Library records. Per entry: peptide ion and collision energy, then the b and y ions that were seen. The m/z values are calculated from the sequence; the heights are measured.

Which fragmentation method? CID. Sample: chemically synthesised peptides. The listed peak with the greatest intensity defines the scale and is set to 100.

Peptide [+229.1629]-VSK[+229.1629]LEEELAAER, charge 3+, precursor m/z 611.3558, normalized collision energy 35
175.119:7 y1
188.103:1 y3 2+
304.162:1 y2
329.239:10 b1
375.199:4 y3
387.268:15 b3 2+
416.271:3 b2
443.810:14 b4 2+
446.236:7 y4
508.331:42 b5 2+
559.320:38 y5
572.853:31 b6 2+
637.374:94 b7 2+
688.362:17 y6
693.916:50 b8 2+
708.898:6 y10 2+
729.434:94 b9 2+
752.414:53 y11 2+
764.953:49 b10 2+
817.405:21 y7
829.474:100 b11 2+
946.448:9 y8
1015.655:1 b5
1059.532:7 y9
1503.822:1 y11

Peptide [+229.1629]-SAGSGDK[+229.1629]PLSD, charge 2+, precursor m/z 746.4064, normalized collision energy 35
317.202:6 b1
388.239:6 b2
431.214:3 y4
445.261:4 b3
480.764:1 y7 2+
531.303:26 b7 2+
532.293:7 b4
552.790:1 y9 2+
579.830:5 b8 2+
588.309:2 y10 2+
589.314:2 b5
636.372:29 b9 2+
679.888:28 b10 2+
704.341:100 b6
788.472:77 y5
903.498:2 y6
960.520:4 y7
1047.552:2 y8
1061.599:7 b7
1104.573:5 y9
1175.611:5 y10

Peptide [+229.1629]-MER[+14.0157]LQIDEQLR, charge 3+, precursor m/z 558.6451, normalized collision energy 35
175.119:11 y1
288.203:6 y2
330.669:2 y5 2+
330.689:12 b3 2+
361.211:9 b1
387.211:6 y6 2+
387.231:2 b4 2+
416.262:27 y3
451.241:3 y7 2+
451.260:20 b5 2+
490.253:27 b2
507.802:19 b6 2+
545.304:86 y4
565.315:74 b7 2+
592.841:14 y9 2+
629.837:49 b8 2+
657.362:9 y10 2+
660.331:36 y5
660.370:1 b3
693.866:100 b9 2+
750.408:48 b10 2+
773.415:31 y6
773.454:100 b4
901.474:10 y7
901.513:1 b5
1014.558:7 y8
1258.666:2 b8
1386.725:1 b9

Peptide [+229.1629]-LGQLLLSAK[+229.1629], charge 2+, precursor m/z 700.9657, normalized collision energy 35
343.254:46 b1
376.276:63 y1
400.276:17 b2
447.313:55 y2
501.331:3 y7 2+
528.334:57 b3
529.842:5 y8 2+
534.345:100 y3
641.418:65 b4
647.429:80 y4
754.502:87 b5
760.513:60 y5
867.586:81 b6
873.597:40 y6
954.619:46 b7
1001.656:11 y7
1025.656:23 b8
1058.677:65 y8

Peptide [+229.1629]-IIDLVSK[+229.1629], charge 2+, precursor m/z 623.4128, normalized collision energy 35
343.254:29 b1
376.276:13 y1
456.338:21 b2
463.308:36 y2
562.376:17 y3
571.365:100 b3
675.460:89 y4
684.449:16 b4
783.518:26 b5
790.487:33 y5
870.550:6 b6
903.571:44 y6

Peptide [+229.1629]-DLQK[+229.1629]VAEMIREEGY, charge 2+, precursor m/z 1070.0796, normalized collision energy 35
345.197:8 b1
458.281:7 b2
497.188:1 y4
549.250:1 y9 2+
586.340:5 b3
598.784:4 y10 2+
621.877:12 b7 2+
653.289:9 y5
687.397:8 b8 2+
743.939:20 b9 2+
766.373:21 y6
777.413:2 y11 2+
821.989:21 b10 2+
841.443:6 y12 2+
886.511:22 b11 2+
897.413:100 y7
897.985:84 y13 2+
943.598:18 b4
951.032:62 b12 2+
979.543:37 b13 2+
1026.456:19 y8
1042.666:19 b5
1097.493:19 y9
1113.703:13 b6
1196.562:10 y10
1242.746:27 b7
1373.786:11 b8
1486.870:8 b9
1553.819:4 y11
1681.878:3 y12
1794.962:10 y13

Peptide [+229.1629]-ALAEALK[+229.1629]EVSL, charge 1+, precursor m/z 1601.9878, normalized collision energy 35
485.328:2 b3
614.371:7 b4
685.408:11 b5
798.492:10 b6
804.503:7 y5
917.587:5 y6
988.624:11 y7
1117.667:5 y8
1155.750:45 b7
1188.704:5 y9
1284.793:100 b8
1301.788:8 y10
1383.861:97 b9
1470.893:37 b10

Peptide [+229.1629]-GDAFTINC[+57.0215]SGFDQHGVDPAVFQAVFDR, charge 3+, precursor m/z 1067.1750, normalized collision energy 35
402.219:5 b2
437.214:2 y3
473.256:4 b3
536.283:2 y4
607.320:2 y5
620.324:6 b4
632.820:1 y11 2+
710.865:1 y13 2+
721.372:5 b5
735.378:3 y6
779.394:7 y14 2+
834.456:16 b6
843.423:3 y15 2+
882.447:15 y7
890.402:14 b14 2+
900.937:4 y16 2+
918.912:13 b15 2+
948.499:8 b7
968.446:18 b16 2+
974.471:3 y17 2+
981.515:6 y8
1002.982:5 y18 2+
1025.960:100 b17 2+
1046.498:11 y19 2+
1052.552:3 y9
1074.486:2 b18 2+
1108.529:5 b8
1110.005:6 b19 2+
1126.513:3 y20 2+
1149.605:89 y10
1159.539:8 b20 2+
1183.535:4 y21 2+
1195.562:5 b9
1233.073:3 b21 2+
1252.583:3 b10
1264.632:17 y11
1290.600:4 y23 2+
1297.103:3 b22 2+
1332.621:4 b23 2+
1363.700:7 y12
1382.155:2 b24 2+
1399.651:8 b11
1420.722:19 y13
1455.690:1 b25 2+
1457.167:1 y26 2+
1513.203:9 b26 2+
1514.678:25 b12
1557.781:3 y14
1642.737:8 b13

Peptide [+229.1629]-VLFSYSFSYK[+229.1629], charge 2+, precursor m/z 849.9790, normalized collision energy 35
329.239:40 b1
376.276:100 y1
442.323:55 b2
539.339:23 y2
555.787:3 y7 2+
589.391:45 b3
626.371:36 y3
629.321:4 y8 2+
676.423:32 b4
773.440:41 y4
839.486:21 b5
860.472:38 y5
926.518:20 b6
1023.535:40 y6
1073.587:11 b7
1110.567:69 y7
1160.619:18 b8
1257.635:61 y8
1323.682:15 b9
1370.719:63 y9

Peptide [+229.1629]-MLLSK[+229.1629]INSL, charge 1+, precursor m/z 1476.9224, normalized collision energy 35
474.295:7 b2
587.379:13 b3
674.411:8 b4
803.519:10 y5
890.551:26 y6
1003.635:38 y7
1031.669:100 b5
1116.719:55 y8
1144.753:92 b6
1258.796:82 b7
1345.828:52 b8

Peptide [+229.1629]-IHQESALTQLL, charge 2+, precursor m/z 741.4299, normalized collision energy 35
343.254:6 b1
373.245:2 y3
412.727:2 b5 2+
448.245:9 b6 2+
474.292:3 y4
480.313:4 b2
504.787:20 b7 2+
555.311:14 b8 2+
587.376:2 y5
608.372:4 b3
619.341:100 b9 2+
658.413:3 y6
675.883:90 b10 2+
824.446:3 b5
895.484:9 b6
1002.547:1 y9
1008.568:23 b7
1109.615:10 b8
1139.605:1 y10
1237.674:1 b9

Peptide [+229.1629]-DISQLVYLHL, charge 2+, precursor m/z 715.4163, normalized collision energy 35
269.161:25 y2
345.197:3 b1
382.245:8 y3
443.263:19 y7 2+
458.281:3 b2
545.313:16 b3
644.377:4 y5
649.869:100 b9 2+
673.372:11 b4
757.461:1 y6
786.456:25 b5
885.524:55 b6
972.551:1 y8
1048.588:42 b7
1085.635:2 y9
1161.672:76 b8

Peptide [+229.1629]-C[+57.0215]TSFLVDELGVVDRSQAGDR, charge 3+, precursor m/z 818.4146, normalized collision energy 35
317.151:2 y6 2+
347.167:1 y3
390.201:5 b1
395.202:33 y7 2+
418.204:3 y4
452.715:1 y8 2+
491.249:4 b2
502.249:2 y9 2+
546.263:4 y5
551.784:3 y10 2+
578.281:6 b3
580.294:6 y11 2+
633.295:12 y6
636.836:21 y12 2+
701.358:66 y13 2+
725.349:18 b4
758.871:5 y14 2+
789.396:14 y7
808.405:4 y15 2+
838.433:22 b5
864.947:3 y16 2+
904.423:3 y8
910.974:16 b14 2+
937.501:16 b6
938.482:12 y17 2+
954.490:6 b15 2+
981.998:7 y18 2+
1003.492:3 y9
1018.520:11 b16 2+
1032.521:19 y19 2+
1052.528:38 b7
1054.038:25 b17 2+
1082.549:5 b18 2+
1102.560:3 y10
1140.062:100 b19 2+
1181.571:13 b8
1294.655:4 b9
1351.677:3 b10
1450.745:3 b11
1664.840:10 b13

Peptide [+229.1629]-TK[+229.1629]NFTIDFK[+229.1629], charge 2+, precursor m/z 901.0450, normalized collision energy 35
376.276:16 y1
523.344:82 y2
525.821:1 b5 2+
582.363:1 b6 2+
638.371:11 y3
639.877:20 b7 2+
688.476:4 b2
713.411:3 b8 2+
735.940:4 y8 2+
751.455:4 y4
802.519:5 b3
852.503:6 y5
949.587:5 b4
999.571:4 y6
1050.635:5 b5
1113.614:5 y7
1163.719:7 b6
1278.746:100 b7
1425.814:6 b8
1470.872:3 y8